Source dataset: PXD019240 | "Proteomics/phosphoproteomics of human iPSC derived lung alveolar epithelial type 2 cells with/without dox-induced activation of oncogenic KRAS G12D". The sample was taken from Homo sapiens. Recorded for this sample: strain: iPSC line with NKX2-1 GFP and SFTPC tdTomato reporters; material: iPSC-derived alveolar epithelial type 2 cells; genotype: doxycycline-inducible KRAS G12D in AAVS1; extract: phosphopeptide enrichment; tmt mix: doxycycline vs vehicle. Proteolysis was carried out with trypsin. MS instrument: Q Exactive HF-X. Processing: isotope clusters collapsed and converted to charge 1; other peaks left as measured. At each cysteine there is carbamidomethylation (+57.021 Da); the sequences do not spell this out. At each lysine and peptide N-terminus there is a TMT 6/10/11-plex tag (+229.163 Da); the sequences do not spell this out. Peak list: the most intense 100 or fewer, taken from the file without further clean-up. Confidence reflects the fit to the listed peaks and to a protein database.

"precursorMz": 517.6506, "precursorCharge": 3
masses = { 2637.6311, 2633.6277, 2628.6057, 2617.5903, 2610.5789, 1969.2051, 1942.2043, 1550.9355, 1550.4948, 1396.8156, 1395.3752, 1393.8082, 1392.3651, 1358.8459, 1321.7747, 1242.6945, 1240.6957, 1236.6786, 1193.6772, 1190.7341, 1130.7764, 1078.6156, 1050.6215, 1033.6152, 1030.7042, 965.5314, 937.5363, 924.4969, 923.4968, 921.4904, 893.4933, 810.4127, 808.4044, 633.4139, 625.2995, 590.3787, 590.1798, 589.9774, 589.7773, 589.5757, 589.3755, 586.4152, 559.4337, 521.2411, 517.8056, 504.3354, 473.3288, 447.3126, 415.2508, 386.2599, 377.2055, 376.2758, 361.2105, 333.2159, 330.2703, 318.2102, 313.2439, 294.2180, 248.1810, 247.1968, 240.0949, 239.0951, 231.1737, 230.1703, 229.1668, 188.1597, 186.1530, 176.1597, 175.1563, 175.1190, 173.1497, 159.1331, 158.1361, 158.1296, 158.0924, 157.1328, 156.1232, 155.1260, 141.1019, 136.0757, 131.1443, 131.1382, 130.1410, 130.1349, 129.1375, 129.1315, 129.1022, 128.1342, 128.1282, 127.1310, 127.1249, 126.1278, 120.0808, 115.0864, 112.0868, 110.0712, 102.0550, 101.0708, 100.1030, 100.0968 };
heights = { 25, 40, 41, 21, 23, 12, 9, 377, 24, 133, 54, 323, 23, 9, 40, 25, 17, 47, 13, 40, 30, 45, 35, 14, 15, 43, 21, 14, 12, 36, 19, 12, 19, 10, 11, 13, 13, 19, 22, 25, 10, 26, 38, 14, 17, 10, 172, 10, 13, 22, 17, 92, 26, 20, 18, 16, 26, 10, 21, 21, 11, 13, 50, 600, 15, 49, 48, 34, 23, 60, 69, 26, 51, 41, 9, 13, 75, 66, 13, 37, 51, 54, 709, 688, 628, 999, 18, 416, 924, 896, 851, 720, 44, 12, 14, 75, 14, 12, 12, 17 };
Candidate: MCSKLPK, 90%
Modified residues: only the fixed ones; Molecular formula: C60[13C]12H126N13[15N]3O16S2; Monoisotopic mass: 1549.9293 Da; Precursor mass error: +0.4 ppm; Bonds covered: 5 of 6; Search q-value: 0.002; Source protein: Prosaposin (PSAP, P07602); Neutral mass: 1549.930 Da; Residues whose order the peaks leave open: S3-K4
Marked peaks:
mz,ion
126.1278,reporter
127.1249,reporter
127.1310,reporter
128.1282,reporter
128.1342,reporter
129.1315,reporter
129.1375,reporter
130.1349,reporter
130.1410,reporter
131.1382,reporter
131.1443,reporter
230.1703,whole tag
231.1737,whole tag isotope
333.2159,a1
361.2105,b1
376.2758,y1
473.3288,y2
521.2411,b2
586.4152,y3
937.5363,a4
965.5314,b4
1030.7042,y5
1050.6215,a5
1078.6156,b5
1190.7341,y6
1550.9355,precursor